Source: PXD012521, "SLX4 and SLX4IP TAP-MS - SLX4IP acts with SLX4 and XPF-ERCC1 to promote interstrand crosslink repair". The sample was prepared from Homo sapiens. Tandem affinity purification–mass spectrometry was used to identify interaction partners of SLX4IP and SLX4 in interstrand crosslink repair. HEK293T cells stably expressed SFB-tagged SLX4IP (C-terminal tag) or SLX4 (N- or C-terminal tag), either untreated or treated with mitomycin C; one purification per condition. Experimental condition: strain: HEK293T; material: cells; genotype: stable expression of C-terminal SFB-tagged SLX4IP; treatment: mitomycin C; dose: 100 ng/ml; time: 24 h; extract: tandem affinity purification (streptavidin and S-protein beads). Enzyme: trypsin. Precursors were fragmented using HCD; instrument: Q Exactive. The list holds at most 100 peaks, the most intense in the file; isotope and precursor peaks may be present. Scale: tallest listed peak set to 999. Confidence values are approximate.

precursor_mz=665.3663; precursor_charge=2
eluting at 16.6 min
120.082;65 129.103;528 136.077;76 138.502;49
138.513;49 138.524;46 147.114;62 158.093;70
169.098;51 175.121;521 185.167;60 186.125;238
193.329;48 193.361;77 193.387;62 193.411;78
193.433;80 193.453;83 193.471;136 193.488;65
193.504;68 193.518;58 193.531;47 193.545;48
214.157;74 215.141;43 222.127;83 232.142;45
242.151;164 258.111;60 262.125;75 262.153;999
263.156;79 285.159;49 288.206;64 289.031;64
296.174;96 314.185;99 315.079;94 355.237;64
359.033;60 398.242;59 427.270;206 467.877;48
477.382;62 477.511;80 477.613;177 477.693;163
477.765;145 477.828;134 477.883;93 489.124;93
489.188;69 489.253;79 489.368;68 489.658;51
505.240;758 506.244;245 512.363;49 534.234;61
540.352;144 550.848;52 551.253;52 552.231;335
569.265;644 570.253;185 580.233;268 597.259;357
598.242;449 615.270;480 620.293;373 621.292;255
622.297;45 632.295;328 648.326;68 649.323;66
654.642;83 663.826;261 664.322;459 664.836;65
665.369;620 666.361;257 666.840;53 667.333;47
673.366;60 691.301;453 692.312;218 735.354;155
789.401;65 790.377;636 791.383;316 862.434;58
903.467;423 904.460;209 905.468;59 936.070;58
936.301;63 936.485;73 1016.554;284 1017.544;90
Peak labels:
ion	m/z
y1	175.121
y2	262.153
y5	505.240
y7	691.301
y8	790.377
y9	903.467
y10	1016.554
b2	186.125
b3	314.185
b4	427.270
b5	540.352
y1-NH3	158.093
b2-NH3	169.098
b3-H2O	296.174
a5	512.363
precursor++	665.369
internal AN[Deamidated]A	258.111
internal QLI	355.237
y2 13C	263.156
y5 13C	506.244
y8 13C	791.383
First choice: GKQLIVAN[Deamidated]AGDSR
Estimated confidence: 98%
Calculated monoisotopic mass: 1328.7048 Da
Error: +9.9 ppm
Intensity explained: 38%
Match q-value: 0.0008
Order not fixed by the main ion series: G1-K2, A7-N8, A9-D11